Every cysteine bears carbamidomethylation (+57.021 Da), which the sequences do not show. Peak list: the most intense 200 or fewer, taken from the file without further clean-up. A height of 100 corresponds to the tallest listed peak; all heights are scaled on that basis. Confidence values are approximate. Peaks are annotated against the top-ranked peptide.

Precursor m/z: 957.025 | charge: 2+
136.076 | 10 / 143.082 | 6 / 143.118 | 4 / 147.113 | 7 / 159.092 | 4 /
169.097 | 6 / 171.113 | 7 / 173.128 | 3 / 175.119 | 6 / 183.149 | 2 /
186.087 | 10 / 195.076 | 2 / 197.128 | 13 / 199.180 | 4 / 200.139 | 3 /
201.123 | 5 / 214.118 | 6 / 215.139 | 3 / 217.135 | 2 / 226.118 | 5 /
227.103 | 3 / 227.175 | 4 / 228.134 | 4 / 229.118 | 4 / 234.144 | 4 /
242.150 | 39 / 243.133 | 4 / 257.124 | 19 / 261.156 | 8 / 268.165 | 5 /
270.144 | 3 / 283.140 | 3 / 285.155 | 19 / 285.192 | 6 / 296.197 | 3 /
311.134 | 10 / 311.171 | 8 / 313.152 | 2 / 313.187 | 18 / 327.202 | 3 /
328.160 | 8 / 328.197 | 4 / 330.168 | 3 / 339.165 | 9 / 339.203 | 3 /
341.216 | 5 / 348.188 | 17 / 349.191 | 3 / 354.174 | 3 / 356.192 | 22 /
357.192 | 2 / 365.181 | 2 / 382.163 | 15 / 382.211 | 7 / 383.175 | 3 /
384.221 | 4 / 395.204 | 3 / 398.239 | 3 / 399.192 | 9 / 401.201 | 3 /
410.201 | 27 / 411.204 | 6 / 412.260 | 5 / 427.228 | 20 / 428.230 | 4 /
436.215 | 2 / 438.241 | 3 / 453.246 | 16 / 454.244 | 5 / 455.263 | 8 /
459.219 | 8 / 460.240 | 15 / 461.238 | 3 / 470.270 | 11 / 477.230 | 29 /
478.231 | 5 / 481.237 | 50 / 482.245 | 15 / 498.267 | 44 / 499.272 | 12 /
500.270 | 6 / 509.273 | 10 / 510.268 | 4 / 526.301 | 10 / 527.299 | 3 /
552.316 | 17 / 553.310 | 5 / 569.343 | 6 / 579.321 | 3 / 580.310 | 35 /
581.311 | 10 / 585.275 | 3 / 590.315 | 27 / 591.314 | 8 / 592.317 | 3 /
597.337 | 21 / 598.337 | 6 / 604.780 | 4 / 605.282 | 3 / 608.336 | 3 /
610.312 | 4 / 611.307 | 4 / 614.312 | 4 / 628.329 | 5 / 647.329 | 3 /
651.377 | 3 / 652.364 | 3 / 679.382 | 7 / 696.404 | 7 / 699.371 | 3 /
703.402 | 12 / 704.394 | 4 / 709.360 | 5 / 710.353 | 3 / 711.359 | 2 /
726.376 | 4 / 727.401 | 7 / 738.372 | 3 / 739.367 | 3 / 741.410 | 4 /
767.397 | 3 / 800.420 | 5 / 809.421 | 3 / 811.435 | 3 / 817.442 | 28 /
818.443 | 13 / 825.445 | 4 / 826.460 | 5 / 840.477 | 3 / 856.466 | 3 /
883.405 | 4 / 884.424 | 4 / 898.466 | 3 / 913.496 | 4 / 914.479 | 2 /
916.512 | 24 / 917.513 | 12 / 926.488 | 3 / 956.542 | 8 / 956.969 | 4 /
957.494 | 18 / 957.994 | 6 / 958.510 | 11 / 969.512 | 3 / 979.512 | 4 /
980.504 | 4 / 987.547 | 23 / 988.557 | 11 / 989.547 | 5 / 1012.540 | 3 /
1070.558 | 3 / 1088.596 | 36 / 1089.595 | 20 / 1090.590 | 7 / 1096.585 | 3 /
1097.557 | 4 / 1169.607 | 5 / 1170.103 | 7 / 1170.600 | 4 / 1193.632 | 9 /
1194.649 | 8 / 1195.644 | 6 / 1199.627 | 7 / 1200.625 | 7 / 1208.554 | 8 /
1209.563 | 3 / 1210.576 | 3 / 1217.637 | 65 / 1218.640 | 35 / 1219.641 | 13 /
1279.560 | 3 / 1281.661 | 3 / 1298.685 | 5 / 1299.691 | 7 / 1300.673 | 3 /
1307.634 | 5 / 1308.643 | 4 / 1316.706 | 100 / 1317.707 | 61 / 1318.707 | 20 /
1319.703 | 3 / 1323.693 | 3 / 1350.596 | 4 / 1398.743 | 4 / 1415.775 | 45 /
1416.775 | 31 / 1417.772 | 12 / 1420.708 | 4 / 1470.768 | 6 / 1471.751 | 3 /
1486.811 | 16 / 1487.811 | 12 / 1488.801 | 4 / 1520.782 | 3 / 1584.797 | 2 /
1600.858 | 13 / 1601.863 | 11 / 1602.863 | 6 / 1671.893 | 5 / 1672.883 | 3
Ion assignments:
- b2, 143.082
- int(AV-CO), 143.118
- y1, 147.113
- int(AV), 171.113
- int(AN), 186.087
- int(II-CO), 199.180
- int(NI-CO), 200.139
- int(VE-CO), 201.123
- int(VN), 214.118
- int(IE-CO), 215.139
- int(II), 227.175
- int(NI), 228.134
- int(VE), 229.118
- b3, 242.150
- int(IE), 243.133
- int(ANA), 257.124
- y2, 261.156
- int(VAN), 285.155
- a4, 285.192
- b4, 313.187
- int(VNI), 327.202
- int(VET), 330.168
- int(NII), 341.216
- y3, 348.188
- y3 isotope, 349.191
- int(AVAN), 356.192
- int(AVAN) isotope, 357.192
- int(NAVV), 384.221
- int(AVNI), 398.239
- int(VETA), 401.201
- b5-NH3, 410.201
- b5-NH3 isotope, 411.204
- b5, 427.228
- b5 isotope, 428.230
- y4-H2O, 459.219
- a6, 470.270
- y4, 477.230
- y4 isotope, 478.231
- b6-NH3, 481.237
- b6-NH3 isotope, 482.245
- b6, 498.267
- b6 isotope, 499.272
- a7, 569.343
- b7-H2O, 579.321
- b7-NH3, 580.310
- b7-NH3 isotope, 581.311
- y5, 590.315
- y5 isotope, 591.314
- y5 2nd isotope, 592.317
- b7, 597.337
- b7 isotope, 598.337
- b8-NH3, 679.382
- b8, 696.404
- y6, 703.402
- y7-NH3, 800.420
- y7, 817.442
- y7 isotope, 818.443
- b9, 825.445
- y8, 916.512
- y8 isotope, 917.513
- b10, 926.488
- b11-H2O, 979.512
- y9, 987.547
- y9 isotope, 988.557
- y10, 1088.596
- y10 isotope, 1089.595
- y10 2nd isotope, 1090.590
- y11-H2O, 1199.627
- y11-H2O isotope, 1200.625
- y11, 1217.637
- y11 isotope, 1218.640
- y11 2nd isotope, 1219.641
- y12-H2O, 1298.685
- y12-NH3, 1299.691
- y12, 1316.706
- y12 isotope, 1317.707
- y12 2nd isotope, 1318.707
- y12 3rd isotope, 1319.703
- y13-NH3, 1398.743
- y13, 1415.775
- y13 isotope, 1416.775
- y13 2nd isotope, 1417.772
- y14, 1486.811
- y14 isotope, 1487.811
- y15, 1600.858
- y15 isotope, 1601.863
- y15 2nd isotope, 1602.863
- y16, 1671.893
- y16 isotope, 1672.883
Best match: AAVANAVVETAVNIIESNK [99%]
Modifications: none; Chemical formula: C82H141N23O29; Calculated mass: 1912.0266 Da; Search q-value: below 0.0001; Protein match: Alanine--tRNA ligase (A0A7M7QGL2); Location: 838-856; Residues whose order the peaks leave open: none

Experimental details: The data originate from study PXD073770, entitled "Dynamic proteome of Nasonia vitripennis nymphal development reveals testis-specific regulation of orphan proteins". Species: Nasonia vitripennis. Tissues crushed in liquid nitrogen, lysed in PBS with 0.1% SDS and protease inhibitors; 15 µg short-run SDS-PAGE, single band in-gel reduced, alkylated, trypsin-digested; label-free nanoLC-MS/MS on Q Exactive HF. Digestion of the proteins employed trypsin. Acquired on Q Exactive HF.